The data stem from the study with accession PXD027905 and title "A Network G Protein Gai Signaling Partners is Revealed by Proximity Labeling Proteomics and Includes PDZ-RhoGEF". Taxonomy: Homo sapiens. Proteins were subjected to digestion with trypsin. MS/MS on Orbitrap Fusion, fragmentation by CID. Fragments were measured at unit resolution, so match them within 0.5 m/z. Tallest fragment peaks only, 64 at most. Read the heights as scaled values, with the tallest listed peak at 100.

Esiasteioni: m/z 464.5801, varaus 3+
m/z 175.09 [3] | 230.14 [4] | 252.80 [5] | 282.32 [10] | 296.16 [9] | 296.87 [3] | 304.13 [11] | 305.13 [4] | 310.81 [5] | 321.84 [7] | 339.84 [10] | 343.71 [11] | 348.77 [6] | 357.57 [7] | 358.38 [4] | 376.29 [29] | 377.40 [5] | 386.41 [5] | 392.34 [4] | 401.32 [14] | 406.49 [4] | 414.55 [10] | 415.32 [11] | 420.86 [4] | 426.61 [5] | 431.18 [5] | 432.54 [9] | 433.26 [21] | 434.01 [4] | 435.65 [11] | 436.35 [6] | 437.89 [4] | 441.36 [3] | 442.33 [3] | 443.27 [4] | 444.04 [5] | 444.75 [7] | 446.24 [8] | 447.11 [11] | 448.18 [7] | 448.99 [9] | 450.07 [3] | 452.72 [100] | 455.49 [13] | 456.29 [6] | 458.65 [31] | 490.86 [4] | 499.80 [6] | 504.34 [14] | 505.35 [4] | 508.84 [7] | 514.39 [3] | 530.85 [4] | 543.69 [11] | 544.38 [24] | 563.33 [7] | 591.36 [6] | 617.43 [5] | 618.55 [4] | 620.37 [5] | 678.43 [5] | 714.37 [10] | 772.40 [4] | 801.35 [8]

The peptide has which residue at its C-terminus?
Residue: lysine (K).

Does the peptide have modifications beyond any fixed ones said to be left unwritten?
The answer is yes: a TMT 6/10/11-plex tag on the N-terminus, oxidation on M2 and a TMT 6/10/11-plex tag on K8.

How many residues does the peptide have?
8 residues.

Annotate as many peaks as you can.
376.29 y1; 504.34 y2; 591.36 y3; 296.16 y3^2; 678.43 y4; 339.84 y4^2; 714.37 b4; 801.35 b5; 401.32 b5^2; 446.24 b2-H2O; 458.65 prec-H2O^3; 377.40 y1 M+1; 505.35 y2 M+1

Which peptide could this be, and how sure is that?
[+229.1629]-SM[+15.9949]SYSSQK[+229.1629] (prob. 0.98)

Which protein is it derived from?
Palmitoyltransferase ZDHHC5 (ZDHHC5, Q9C0B5), residues 634 to 641.

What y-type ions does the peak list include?
y1, y2, y3 and y4.

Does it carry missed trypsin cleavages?
No missed cleavages.